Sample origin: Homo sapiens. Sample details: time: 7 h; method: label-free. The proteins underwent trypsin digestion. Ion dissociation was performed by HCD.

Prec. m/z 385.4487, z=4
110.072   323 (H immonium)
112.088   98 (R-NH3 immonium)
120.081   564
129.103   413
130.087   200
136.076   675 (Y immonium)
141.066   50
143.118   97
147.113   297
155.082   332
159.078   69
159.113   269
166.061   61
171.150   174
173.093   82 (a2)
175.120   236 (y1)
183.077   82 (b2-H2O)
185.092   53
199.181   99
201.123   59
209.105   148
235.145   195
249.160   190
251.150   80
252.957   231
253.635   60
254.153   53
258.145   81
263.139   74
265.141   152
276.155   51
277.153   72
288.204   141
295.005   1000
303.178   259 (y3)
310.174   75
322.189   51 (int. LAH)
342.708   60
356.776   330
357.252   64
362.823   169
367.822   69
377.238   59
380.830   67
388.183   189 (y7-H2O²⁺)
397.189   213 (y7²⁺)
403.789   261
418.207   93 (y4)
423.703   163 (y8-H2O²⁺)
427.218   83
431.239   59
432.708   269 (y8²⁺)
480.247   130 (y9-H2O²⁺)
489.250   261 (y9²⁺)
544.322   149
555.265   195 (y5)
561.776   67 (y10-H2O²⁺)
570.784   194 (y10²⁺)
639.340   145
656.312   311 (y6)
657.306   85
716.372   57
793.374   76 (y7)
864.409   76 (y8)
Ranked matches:
1. EAVVYLAHTHDGAR [99%]
Calculated mass: 1537.7637 Da | Explained intensity: 37% | Bonds covered: 9 of 13 | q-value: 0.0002 | Source protein: Pumilio homolog 3 (PUM3, Q15397) | Taxon: Homo sapiens | Neutral mass: 1537.766 Da | Order not shown by the fragments: E1-V4, G12-A13